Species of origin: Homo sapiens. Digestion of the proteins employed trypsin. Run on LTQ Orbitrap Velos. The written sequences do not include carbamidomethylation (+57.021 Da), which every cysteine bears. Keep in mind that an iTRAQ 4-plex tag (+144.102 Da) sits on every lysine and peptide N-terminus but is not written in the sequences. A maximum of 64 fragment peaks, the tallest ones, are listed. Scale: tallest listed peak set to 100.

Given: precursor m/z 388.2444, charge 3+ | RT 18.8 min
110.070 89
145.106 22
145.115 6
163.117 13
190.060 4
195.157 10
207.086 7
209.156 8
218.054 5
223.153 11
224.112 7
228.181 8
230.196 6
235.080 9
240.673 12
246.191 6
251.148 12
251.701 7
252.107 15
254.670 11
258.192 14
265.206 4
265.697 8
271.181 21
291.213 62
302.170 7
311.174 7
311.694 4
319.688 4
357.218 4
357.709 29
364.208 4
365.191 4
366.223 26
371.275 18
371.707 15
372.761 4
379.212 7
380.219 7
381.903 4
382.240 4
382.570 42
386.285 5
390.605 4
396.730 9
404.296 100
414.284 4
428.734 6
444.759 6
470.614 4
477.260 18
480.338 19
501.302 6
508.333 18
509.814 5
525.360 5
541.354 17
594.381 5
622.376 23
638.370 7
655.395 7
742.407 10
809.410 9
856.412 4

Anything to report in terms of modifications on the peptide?
Modifications to report: none.

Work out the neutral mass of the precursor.
The calculation (m/z − 1.00728) × 3 returns 1161.711 Da.

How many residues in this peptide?
A total of 7 residues.

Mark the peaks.
110.070	immonium H
145.106	intact tag
223.153	int(LH-CO)
224.112	int(HN-CO)
230.196	a1
251.148	int(LH)
252.107	int(HN)
254.670	b3++
258.192	b1
271.181	y3++
291.213	y1
311.694	b4++
319.688	y4-NH3++
365.191	int(LHN)
371.275	b2
371.707	b5-NH3++
380.219	b5++
382.240	prec-H2O+++
382.570	prec-NH3+++
386.285	y2-H2O
396.730	y5++
404.296	y2
444.759	y6-NH3++
480.338	a3
508.333	b3
541.354	y3
594.381	a4
622.376	b4
638.370	y4-NH3
655.395	y4
742.407	b5-NH3

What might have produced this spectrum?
{"LLHNHLK": "probable"}

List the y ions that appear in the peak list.
y1, y2, y3, y4 and y5.

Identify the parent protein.
CLIP-associating protein 1 (CLASP1, Q7Z460), residues 1076 to 1082.